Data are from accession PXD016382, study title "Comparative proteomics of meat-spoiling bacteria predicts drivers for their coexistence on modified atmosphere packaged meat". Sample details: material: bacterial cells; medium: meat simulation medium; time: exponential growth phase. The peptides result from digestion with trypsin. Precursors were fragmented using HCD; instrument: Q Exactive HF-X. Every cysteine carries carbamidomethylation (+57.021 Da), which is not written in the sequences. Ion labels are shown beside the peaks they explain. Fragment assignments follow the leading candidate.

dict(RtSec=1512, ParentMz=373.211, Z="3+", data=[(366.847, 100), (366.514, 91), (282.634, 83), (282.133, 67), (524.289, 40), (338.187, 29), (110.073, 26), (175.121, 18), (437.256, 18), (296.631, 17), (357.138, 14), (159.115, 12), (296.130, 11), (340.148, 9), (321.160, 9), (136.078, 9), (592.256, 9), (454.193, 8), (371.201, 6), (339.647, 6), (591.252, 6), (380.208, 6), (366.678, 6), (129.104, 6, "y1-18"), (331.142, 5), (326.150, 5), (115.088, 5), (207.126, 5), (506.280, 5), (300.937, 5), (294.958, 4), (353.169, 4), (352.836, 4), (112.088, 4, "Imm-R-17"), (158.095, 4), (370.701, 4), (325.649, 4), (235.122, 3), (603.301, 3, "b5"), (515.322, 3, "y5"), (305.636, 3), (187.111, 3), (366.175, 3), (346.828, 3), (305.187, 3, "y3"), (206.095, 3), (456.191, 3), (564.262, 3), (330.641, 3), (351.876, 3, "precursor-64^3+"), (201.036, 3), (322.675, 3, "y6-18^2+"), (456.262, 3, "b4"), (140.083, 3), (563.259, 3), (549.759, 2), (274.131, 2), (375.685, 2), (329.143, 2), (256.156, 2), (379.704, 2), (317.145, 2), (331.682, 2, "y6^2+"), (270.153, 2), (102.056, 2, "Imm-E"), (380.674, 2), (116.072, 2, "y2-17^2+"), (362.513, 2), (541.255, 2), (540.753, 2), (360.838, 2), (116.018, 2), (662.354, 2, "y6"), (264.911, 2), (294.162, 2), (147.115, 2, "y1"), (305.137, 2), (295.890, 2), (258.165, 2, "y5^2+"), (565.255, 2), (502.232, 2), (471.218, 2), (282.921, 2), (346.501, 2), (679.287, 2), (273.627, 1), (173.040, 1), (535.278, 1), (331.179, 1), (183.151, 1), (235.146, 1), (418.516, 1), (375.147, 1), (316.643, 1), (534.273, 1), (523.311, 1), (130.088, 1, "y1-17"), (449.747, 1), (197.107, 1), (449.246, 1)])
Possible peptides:
1. LREGM[Oxidation]PIGTK (confidence 90%)
Elemental formula: C47H84N14O15S; Share of listed intensity explained: 5%; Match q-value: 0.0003; Order not shown by the fragments: L1-G4, P6-I7, G8-T9